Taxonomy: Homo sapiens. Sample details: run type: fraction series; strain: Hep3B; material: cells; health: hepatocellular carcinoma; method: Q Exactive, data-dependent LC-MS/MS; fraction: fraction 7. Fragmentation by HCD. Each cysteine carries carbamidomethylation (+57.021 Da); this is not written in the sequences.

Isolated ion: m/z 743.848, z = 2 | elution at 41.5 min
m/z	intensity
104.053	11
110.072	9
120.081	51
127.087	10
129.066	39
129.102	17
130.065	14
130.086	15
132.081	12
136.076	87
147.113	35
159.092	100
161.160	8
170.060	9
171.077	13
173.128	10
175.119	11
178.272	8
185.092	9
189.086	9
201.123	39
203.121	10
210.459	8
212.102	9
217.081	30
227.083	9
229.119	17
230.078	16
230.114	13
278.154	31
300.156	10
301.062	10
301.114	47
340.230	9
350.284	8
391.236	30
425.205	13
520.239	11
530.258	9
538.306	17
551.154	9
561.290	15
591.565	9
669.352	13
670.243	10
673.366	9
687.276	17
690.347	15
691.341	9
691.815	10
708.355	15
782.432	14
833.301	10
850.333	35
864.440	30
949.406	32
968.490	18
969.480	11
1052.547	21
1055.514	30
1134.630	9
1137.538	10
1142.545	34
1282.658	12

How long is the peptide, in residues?
Number of residues: 14.

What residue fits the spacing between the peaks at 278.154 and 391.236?
The match is leucine or isoleucine (L/I): gap 113.082, residue mass 113.084.

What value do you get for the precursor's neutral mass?
1485.681 Da, from (m/z − 1.00728) × 2.

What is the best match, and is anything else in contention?
1. GATDSSGELMFLMK	0.99

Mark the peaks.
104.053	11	imm(M)
110.072	9	?
120.081	51	imm(F)
127.087	10	?
129.066	39	b2
129.102	17	y1-H2O
130.065	14	?
130.086	15	y1-NH3
132.081	12	?
136.076	87	?
147.113	35	y1
159.092	100	?
161.160	8	?
170.060	9	?
171.077	13	?
173.128	10	?
175.119	11	?
178.272	8	?
185.092	9	?
189.086	9	?
201.123	39	?
203.121	10	?
210.459	8	?
212.102	9	b3-H2O
217.081	30	?
227.083	9	?
229.119	17	?
230.078	16	?
230.114	13	b3
278.154	31	y2
300.156	10	GEL internal
301.062	10	?
301.114	47	?
340.230	9	?
350.284	8	?
391.236	30	y3
425.205	13	?
520.239	11	?
530.258	9	?
538.306	17	y4
551.154	9	?
561.290	15	?
591.565	9	?
669.352	13	y5
670.243	10	?
673.366	9	?
687.276	17	?
690.347	15	?
691.341	9	?
691.815	10	?
708.355	15	?
782.432	14	y6
833.301	10	?
850.333	35	?
864.440	30	?
949.406	32	b10
968.490	18	y8
969.480	11	?
1052.547	21	?
1055.514	30	y9
1134.630	9	?
1137.538	10	?
1142.545	34	y10
1282.658	12	?

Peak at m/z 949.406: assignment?
The m/z 949.406 peak is b10, meaning the first 10 residues (GATDSSGELM), charge 1+.

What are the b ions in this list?
b2, b3 and b10.